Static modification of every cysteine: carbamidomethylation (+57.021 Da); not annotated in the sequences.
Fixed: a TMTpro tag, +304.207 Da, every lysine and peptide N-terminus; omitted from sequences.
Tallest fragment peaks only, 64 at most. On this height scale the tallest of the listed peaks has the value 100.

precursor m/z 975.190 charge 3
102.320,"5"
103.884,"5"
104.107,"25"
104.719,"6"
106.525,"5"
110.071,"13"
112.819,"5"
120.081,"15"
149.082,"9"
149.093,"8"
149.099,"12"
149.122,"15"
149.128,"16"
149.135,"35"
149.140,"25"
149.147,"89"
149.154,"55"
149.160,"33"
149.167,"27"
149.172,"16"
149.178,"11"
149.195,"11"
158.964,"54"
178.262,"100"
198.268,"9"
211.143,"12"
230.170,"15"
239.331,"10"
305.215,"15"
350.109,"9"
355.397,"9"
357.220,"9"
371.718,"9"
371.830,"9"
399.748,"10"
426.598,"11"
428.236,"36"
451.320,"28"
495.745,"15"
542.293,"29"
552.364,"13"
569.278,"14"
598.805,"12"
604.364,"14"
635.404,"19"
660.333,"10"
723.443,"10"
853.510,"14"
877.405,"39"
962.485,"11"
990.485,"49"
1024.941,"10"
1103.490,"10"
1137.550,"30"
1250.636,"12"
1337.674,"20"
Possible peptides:
#1 NDNDNIFLSPLSISTAFAM[+15.9949]TK: fairly high, 90%
Modifications: oxidation on M19 | Formula: C117[13C]14H209N27[15N]4O41S | Backbone bonds with an ion: 7 of 20 | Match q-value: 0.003 | Organism: Mus musculus | Observed mass: 2922.548 Da
Ions assigned: 451.32 (y(1)) | 552.36 (y(2)) | 877.41 (b(5)) | 990.49 (b(6)) | 1137.55 (b(7)) | 1250.64 (b(8)) | 1337.67 (b(9)) | 635.40 (y(3)-CH4SO) | 853.51 (y(5)-CH4SO) | 962.49 (a(6)) | 120.08 (imm. F) | 305.22 (tag ion)

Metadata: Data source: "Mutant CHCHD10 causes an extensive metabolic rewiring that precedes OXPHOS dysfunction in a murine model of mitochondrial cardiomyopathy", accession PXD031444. The material is from Mus musculus. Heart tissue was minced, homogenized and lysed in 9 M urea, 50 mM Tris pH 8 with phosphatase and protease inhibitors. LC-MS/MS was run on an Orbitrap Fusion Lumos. Sample details: material: heart. The protease here was trypsin. Which instrument and fragmentation? Orbitrap Fusion Lumos and HCD.